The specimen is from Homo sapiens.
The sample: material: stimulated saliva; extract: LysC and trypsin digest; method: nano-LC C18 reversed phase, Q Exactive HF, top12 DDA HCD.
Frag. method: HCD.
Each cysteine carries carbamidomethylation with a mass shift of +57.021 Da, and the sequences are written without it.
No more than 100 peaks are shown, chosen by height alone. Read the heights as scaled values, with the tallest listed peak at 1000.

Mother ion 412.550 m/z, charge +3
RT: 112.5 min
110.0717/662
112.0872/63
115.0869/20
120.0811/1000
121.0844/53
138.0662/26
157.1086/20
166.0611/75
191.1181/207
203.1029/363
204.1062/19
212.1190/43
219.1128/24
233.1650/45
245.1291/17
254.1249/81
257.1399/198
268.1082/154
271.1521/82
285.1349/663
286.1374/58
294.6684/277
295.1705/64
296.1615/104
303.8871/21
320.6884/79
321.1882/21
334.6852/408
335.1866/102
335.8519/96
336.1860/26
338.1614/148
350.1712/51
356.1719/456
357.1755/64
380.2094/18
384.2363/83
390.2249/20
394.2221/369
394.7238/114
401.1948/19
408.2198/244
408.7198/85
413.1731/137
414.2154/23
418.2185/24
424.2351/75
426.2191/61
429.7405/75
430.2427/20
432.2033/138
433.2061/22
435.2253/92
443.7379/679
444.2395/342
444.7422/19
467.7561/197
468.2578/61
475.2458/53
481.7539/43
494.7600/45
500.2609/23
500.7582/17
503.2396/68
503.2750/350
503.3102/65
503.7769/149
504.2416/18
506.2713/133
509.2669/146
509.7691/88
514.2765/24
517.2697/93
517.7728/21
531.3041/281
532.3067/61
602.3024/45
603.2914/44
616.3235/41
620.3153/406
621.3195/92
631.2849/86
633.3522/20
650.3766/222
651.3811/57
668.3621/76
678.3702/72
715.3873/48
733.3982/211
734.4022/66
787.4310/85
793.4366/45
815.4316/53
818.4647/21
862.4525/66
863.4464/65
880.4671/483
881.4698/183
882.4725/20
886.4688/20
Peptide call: AFHFLNRFPS [almost certain]
Modified residues: none; Formula: C60H82N16O13; Monoisotopic mass: 1234.6247 Da; Cleavages seen: 7 of 9; Protein's organism: Homo sapiens; Precursor neutral mass: 1234.628 Da
Annotation: 110.0717: H immonium | 112.0872: R-NH3 immonium | 120.0811: F immonium | 121.0844: F immonium+i | 191.1181: a2 | 203.1029: y2 | 204.1062: y2+i | 219.1128: b2 | 245.1291: y4-NH3²⁺ | 257.1399: int FH-CO | 271.1521: int NR | 285.1349: int FH | 286.1374: int FH+i | 338.1614: b3-H2O | 350.1712: y3 | 356.1719: b3 | 357.1755: b3+i | 384.2363: int LNR | 418.2185: int NRF | 432.2033: int FHF | 433.2061: int FHF+i | 435.2253: b7-NH3²⁺ | 443.7379: b7²⁺ | 444.2395: b7²⁺+i | 444.7422: b7²⁺+2i | 475.2458: a4 | 500.2609: y8-H2O²⁺ | 500.7582: y8-H2O²⁺+i | 503.2396: b4 | 506.2713: y4 | 509.2669: y8²⁺ | 509.7691: y8²⁺+i | 517.2697: b8²⁺ | 517.7728: b8²⁺+i | 531.3041: int FLNR | 532.3067: int FLNR+i | 602.3024: y5-H2O | 603.2914: y5-NH3 | 616.3235: b5 | 620.3153: y5 | 621.3195: y5+i | 715.3873: y6-H2O | 733.3982: y6 | 734.4022: y6+i | 862.4525: y7-H2O | 880.4671: y7 | 881.4698: y7+i | 882.4725: y7+2i | 886.4688: b7